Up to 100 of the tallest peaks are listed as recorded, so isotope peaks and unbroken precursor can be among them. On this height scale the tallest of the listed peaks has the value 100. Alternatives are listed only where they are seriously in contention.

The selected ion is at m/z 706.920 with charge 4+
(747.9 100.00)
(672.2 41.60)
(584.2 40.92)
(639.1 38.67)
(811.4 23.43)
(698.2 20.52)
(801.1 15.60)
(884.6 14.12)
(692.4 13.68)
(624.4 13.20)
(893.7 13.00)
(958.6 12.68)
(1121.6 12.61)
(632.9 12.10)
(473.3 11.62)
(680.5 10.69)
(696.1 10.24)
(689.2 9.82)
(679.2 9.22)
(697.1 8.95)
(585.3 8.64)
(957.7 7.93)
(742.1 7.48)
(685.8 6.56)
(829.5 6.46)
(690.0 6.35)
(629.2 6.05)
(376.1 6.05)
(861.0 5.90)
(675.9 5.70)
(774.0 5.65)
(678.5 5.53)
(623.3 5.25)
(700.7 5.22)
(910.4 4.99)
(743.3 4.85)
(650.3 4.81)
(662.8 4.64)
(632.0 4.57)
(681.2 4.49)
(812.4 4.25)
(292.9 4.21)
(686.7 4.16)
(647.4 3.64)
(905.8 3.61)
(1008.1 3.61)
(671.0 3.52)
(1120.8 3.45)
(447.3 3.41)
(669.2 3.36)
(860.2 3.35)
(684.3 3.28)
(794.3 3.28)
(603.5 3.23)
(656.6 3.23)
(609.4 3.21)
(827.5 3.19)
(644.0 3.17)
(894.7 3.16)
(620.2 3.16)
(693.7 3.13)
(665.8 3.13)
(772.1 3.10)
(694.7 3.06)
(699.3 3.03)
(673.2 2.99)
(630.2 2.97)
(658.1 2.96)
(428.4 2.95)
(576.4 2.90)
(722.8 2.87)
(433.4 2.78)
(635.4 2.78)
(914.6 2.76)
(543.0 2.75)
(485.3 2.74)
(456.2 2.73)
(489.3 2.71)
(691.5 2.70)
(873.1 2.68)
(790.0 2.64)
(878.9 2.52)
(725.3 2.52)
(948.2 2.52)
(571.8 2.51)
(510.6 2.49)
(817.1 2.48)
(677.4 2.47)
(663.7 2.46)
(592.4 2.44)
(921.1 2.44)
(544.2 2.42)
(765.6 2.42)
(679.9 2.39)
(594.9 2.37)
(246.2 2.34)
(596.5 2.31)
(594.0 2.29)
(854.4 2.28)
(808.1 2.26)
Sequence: (tmt)-LSILQALTAHLPLGQEVNLPQLAR
Reliability: 0.99
Next best: none
Chemical formula: C125[13C]4H219N34[15N]O35
Bond coverage: 8 of 23
Precursor neutral mass: 2823.651 Da
Order taken from the database: L1-H10, P12-L13, G14-Q15, N18-L19, P20-L22, A23-R24
Fragment ions: 246.2 -> y2, 584.2 -> y5, 585.3 -> y5 iso1, 639.1 -> b10^2, 679.2 -> y6-H2O, 696.1 -> b11^2, 801.1 -> b13^2, 811.4 -> y7, 812.4 -> y7 iso1, 884.6 -> b15-H2O^2, 893.7 -> b15^2, 910.4 -> y8, 1121.6 -> b19^2

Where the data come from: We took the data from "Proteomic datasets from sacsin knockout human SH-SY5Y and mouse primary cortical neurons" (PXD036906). The biological source of the sample is Mus musculus. The sample was digested using trypsin. Fragmentation mode: CID. Fragments were measured at unit resolution, so match them within 0.5 m/z.